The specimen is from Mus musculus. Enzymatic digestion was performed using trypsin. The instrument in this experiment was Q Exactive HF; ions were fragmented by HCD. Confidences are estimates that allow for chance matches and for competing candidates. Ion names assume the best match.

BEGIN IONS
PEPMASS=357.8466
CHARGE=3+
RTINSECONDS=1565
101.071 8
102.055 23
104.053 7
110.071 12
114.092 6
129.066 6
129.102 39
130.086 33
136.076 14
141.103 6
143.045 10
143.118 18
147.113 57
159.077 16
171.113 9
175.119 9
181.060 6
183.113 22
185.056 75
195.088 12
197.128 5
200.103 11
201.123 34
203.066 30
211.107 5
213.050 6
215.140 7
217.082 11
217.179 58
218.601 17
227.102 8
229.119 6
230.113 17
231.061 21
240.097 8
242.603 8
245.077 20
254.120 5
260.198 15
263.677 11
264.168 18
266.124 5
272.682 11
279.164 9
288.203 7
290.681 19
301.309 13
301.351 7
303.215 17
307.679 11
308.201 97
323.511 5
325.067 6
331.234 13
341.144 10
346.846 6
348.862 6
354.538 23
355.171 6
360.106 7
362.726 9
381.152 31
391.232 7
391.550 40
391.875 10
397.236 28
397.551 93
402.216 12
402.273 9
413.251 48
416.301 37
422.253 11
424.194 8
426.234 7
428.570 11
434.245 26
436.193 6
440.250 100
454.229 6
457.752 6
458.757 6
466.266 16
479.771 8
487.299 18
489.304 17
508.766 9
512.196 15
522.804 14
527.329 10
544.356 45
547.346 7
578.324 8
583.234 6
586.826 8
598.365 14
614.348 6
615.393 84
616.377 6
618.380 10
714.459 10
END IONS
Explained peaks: 147.113 -> y1 +K, 260.198 -> y2 +L, 331.234 -> y3 +A, 402.273 -> y4 +A, 489.304 -> y5 +S, 195.088 -> b2 +GH, 266.124 -> b3 +A, 381.152 -> b4 +D, 512.196 -> b5 +M, 583.234 -> b6 +A, 129.102 -> y1-H2O, 130.086 -> y1-NH3, 104.053 -> imm M, 110.071 -> imm H
Ranking:
  GHADMASAALK - very likely
Modifications: none; Formula: C44H74N14O15S; Calculated mass: 1070.5179 Da; Protein match: Glycerophosphodiester phosphodiesterase 1 (Gde1, Q9JL56); Position in protein: 177-187; Taxon: Mus musculus; Order not shown by the fragments: G1-H2
Apparently also in the isolation window: DDEVAQLRK (3+), giving 231.061 -> b2, 303.215 -> y2, 360.106 -> b3, 416.301 -> y3, 544.356 -> y4, 615.393 -> y5, 714.459 -> y6